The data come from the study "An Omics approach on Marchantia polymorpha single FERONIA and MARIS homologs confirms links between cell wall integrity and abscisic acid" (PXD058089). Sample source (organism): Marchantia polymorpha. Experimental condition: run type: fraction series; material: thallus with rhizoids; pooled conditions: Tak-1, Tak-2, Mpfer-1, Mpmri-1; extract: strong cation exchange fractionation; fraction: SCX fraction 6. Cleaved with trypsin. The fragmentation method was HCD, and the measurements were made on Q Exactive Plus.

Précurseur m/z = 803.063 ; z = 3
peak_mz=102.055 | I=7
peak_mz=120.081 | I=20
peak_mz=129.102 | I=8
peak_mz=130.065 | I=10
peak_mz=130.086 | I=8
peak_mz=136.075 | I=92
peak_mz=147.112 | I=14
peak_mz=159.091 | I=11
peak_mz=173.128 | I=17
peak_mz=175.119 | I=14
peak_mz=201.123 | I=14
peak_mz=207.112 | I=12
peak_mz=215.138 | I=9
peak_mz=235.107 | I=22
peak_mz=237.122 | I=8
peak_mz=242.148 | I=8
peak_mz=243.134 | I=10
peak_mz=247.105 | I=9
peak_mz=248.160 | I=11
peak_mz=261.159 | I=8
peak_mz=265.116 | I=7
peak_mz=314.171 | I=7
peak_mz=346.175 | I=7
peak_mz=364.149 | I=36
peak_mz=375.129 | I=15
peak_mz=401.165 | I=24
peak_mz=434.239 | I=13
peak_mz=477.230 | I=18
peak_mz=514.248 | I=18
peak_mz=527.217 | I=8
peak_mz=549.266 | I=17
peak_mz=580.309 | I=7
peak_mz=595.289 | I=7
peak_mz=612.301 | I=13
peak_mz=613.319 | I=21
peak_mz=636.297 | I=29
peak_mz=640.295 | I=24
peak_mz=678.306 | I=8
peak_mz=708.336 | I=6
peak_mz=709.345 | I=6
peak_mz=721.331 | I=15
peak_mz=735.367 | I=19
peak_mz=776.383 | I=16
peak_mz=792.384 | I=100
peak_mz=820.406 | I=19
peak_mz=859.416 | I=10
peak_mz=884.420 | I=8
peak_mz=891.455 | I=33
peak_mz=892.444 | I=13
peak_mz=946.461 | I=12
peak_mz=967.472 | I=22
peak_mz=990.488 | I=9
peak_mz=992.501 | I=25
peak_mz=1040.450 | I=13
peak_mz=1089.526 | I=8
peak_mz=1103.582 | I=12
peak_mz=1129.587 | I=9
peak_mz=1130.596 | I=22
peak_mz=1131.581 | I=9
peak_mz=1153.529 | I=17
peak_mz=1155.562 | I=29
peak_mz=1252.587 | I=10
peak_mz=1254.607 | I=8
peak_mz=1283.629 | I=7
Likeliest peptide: YAELYPTSDLVYTVGVSDWTK (0.99)
PTMs: none
Calculated monoisotopic mass: 2406.1631 Da
Intensity explained: 70%
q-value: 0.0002
Species: Marchantia polymorpha
Neutral mass: 2406.167 Da
Order taken from the database: Y1-A2, P6-D9
Assigned peaks: 147.112 y1, 248.160 y2, 434.239 y3, 549.266 y4, 636.297 y5, 735.367 y6, 792.384 y7, 891.455 y8, 992.501 y9, 1155.562 y10, 235.107 b2, 364.149 b3, 477.230 b4, 640.295 b5, 1040.450 b9, 1153.529 b10, 129.102 y1-H2O, 130.086 y1-NH3, 776.383 y14-H2O^2+, 207.112 a2, 612.301 a5, 173.128 int TV-CO, 201.123 int TV, 215.138 int EL-CO, 237.122 int YT-CO, 243.134 int EL, 247.105 int YT-H2O, 265.116 int YT, 314.171 int AEL, 401.165 int PTSD, 514.248 int PTSDL, 613.319 int PTSDLV, 102.055 immonium E, 136.075 immonium Y, 159.091 immonium W